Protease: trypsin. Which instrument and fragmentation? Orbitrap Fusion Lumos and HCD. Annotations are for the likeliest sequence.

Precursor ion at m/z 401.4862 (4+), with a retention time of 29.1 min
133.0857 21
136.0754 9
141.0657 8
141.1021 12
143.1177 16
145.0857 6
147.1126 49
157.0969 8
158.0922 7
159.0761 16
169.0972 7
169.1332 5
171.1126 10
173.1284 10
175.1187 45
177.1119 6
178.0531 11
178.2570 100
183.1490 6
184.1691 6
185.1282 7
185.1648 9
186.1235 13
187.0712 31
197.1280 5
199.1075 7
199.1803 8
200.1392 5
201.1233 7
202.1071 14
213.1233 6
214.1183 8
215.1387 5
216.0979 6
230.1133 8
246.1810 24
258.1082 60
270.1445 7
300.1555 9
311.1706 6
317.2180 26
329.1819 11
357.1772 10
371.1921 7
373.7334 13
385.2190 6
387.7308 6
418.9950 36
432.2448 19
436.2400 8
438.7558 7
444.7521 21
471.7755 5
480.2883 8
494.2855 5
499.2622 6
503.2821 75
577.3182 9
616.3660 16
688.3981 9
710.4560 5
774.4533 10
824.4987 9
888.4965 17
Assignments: y5 503.28; internal ADA 258.11; y1 147.11; y3 317.22; y2 246.18; b8(2+) 444.75; y4 432.24; b8 888.50; y6 616.37; b7 774.45; internal ADAV 357.18; internal LAD 300.16; b8-CH4SO 824.50; b8-NH3(2+) 436.24; internal LADA 371.19; b7(2+) 387.73; b9(2+) 494.29; b7-CH4SO 710.46
Suggested sequence: KKM(ox)LTGVNVLADAVK (0.99)
Precursor mass error: -1.1 ppm
Intensity explained: 40%
Bond coverage: 8 of 14
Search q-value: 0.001